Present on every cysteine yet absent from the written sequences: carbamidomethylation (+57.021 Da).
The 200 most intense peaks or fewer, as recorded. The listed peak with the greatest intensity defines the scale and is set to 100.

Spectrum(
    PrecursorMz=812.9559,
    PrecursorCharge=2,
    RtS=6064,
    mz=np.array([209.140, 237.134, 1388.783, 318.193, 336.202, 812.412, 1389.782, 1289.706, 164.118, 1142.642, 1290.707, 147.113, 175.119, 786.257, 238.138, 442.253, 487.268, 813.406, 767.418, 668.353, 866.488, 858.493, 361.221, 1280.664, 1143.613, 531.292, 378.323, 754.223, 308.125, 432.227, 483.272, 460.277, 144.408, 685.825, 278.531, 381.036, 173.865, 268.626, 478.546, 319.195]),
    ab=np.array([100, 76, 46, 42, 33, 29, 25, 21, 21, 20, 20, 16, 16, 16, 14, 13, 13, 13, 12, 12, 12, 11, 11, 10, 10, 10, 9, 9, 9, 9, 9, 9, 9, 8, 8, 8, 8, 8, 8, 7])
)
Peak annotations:
| m/z | ion |
|---|---|
| 147.11 | y1 +K |
| 460.28 | y4 +DVV |
| 858.49 | y8 |
| 1142.64 | y11 +GQV |
| 1289.71 | y12 +F |
| 1388.78 | y13 +V |
| 237.13 | b2 +HV |
| 336.20 | b3 +V |
| 483.27 | b4 +F |
| 668.35 | b6 +GQ |
| 767.42 | b7 +V |
| 866.49 | b8 +V |
| 1280.66 | b12 |
| 318.19 | b3-H2O |
| 209.14 | a2 |
| 432.23 | internal VFGQ |
| 238.14 | b2 isotope |
| 319.20 | b3-H2O isotope |
| 1290.71 | y12 isotope |
| 1389.78 | y13 isotope |
Match: HVVFGQVVEGLDVVK
Certainty: 99%
Modified residues: none
Elemental formula: C75H121N19O21
Monoisotopic mass: 1623.8984 Da
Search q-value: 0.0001
Protein: Peptidyl-prolyl cis-trans isomerase (LOC115592636, A0A671YKH6)
Residues: 126-140
Taxon: Sparus aurata
Order not shown by the fragments: H1-V2, G5-Q6, E9-L11

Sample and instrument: The sample derives from Sparus aurata. Experimental condition: material: liver; trial: overcrowding; time: 54 days. Enzyme used for proteolysis: trypsin. Data were collected on Q Exactive.